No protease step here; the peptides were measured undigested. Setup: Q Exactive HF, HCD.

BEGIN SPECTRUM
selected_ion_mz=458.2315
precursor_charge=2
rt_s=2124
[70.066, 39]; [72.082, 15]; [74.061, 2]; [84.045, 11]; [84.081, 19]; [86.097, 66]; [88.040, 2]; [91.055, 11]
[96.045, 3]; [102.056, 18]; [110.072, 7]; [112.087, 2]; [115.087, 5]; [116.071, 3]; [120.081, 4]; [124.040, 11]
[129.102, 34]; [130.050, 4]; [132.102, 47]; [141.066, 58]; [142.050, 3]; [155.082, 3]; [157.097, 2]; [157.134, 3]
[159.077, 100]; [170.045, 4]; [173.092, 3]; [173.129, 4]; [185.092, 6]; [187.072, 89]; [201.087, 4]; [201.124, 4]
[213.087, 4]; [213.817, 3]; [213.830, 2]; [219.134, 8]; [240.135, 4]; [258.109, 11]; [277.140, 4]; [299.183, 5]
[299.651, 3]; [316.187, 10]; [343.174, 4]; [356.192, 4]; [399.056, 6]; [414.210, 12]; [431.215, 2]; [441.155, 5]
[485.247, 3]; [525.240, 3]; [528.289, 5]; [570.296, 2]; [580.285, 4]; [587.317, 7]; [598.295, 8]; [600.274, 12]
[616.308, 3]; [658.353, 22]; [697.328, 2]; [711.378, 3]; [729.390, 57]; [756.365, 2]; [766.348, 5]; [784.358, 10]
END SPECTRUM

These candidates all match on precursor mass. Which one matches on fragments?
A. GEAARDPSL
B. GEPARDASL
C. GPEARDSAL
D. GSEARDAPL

Answer: A
b and y ion matches: 13 for A, 6 for B, 3 for C and 2 for D.

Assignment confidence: 99%
Peak labels:
m/z 70.066: imm P
m/z 84.045: imm E-18
m/z 86.097: imm L/I
m/z 88.040: imm D
m/z 102.056: imm E
m/z 112.087: imm R-17
m/z 132.102: y1
m/z 157.097: internal-PS-28
m/z 159.077: a2
m/z 173.092: internal-EA-28
m/z 185.092: internal-PS
m/z 187.072: b2
m/z 201.087: internal-EA
m/z 201.124: y2-18
m/z 213.087: internal-DP
m/z 219.134: y2
m/z 258.109: b3
m/z 299.183: internal-AAR
m/z 316.187: y3
m/z 343.174: internal-ARD
m/z 356.192: y7-18^2
m/z 414.210: internal-AARD
m/z 431.215: y4
m/z 485.247: b5
m/z 587.317: y5
m/z 600.274: b6
m/z 658.353: y6
m/z 697.328: b7
m/z 711.378: y7-18
m/z 729.390: y7
m/z 756.365: a8
m/z 766.348: b8-18
m/z 784.358: b8